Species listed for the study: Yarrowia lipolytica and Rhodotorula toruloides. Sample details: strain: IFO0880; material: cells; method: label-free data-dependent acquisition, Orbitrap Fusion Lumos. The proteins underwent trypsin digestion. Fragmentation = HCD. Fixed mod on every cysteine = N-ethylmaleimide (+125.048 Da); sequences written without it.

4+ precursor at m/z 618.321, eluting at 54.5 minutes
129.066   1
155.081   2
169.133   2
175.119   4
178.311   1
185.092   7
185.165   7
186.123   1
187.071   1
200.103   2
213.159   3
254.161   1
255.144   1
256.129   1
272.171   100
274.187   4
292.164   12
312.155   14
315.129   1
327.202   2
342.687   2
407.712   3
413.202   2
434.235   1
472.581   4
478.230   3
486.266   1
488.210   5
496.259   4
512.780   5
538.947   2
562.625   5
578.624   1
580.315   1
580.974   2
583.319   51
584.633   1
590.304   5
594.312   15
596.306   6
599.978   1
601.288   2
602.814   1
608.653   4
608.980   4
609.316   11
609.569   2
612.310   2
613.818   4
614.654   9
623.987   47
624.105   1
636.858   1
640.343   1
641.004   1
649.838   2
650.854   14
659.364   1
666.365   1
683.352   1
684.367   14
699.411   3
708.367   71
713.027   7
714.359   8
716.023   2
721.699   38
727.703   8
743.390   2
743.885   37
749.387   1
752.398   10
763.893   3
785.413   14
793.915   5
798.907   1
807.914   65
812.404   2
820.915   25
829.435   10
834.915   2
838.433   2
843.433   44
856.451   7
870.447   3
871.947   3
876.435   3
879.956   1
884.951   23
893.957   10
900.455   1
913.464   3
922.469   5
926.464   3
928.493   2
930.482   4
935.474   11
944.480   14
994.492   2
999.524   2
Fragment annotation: 175.119 -> y1; 272.171 -> y2; 486.266 -> y4; 583.319 -> y5; 292.164 -> y5(2+); 684.367 -> y6; 342.687 -> y6(2+); 785.413 -> y7; 856.451 -> y8; 488.210 -> b4; 601.288 -> b5; 407.712 -> b7(2+); 512.780 -> b9(2+); 594.312 -> b10(2+); 650.854 -> b11(2+); 434.235 -> b11(3+); 708.367 -> b12(2+); 472.581 -> b12(3+); 743.885 -> b13(2+); 496.259 -> b13(3+); 807.914 -> b14(2+); 538.947 -> b14(3+); 843.433 -> b15(2+); 562.625 -> b15(3+); 893.957 -> b16(2+); 596.306 -> b16(3+); 944.480 -> b17(2+); 254.161 -> y2-H2O; 255.144 -> y2-NH3; 838.433 -> y8-H2O; 798.907 -> b14-H2O(2+); 834.915 -> b15-NH3(2+); 884.951 -> b16-H2O(2+); 935.474 -> b17-H2O(2+); 613.818 -> precursor-H2O(4+); 187.071 -> internal DA; 200.103 -> internal AQ; 312.155 -> internal PVD; 315.129 -> internal DAQ; 413.202 -> internal TPVD
Proposed peptide: SREDLGRPIYLDAQATTPVDPR
Certainty: 0.99
Modified residues: none
Molecular formula: C106H172N32O36
Calculated monoisotopic mass: 2469.2612 Da
Bonds covered: 15 of 21
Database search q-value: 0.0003
Neutral mass: 2469.255 Da
Residues the ladder does not order: S1-D4, G6-R7, P8-I9, V19-D20